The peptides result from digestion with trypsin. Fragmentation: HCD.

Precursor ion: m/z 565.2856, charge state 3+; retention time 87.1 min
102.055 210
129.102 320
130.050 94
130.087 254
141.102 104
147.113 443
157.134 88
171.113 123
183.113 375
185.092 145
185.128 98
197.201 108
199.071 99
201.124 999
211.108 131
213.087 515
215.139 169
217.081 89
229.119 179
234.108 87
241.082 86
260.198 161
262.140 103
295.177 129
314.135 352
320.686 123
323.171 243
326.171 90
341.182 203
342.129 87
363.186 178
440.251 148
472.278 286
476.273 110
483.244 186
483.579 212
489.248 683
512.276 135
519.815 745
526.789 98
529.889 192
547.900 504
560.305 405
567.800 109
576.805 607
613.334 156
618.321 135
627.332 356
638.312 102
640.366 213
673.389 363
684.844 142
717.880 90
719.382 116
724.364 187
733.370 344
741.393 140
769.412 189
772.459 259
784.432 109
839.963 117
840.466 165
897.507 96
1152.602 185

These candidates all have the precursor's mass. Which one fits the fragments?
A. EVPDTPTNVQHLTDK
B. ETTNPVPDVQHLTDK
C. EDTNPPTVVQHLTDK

Best fit: A

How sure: 0.99
Annotation:
201.124	a2
489.248	y13³⁺
576.805	y10²⁺
147.113	y1
627.332	y11²⁺
314.135	internal-PDT
733.370	y13²⁺
129.102	y1-H2O
130.087	y1-NH3
102.055	a1
724.364	y6-NH3
1152.602	y10
229.119	b2
363.186	y3
840.466	y7
613.334	y5
684.844	y12²⁺
741.393	y6
618.321	y11-H2O²⁺
211.108	b2-H2O
476.273	y4
567.800	y10-H2O²⁺
262.140	y2
326.171	b3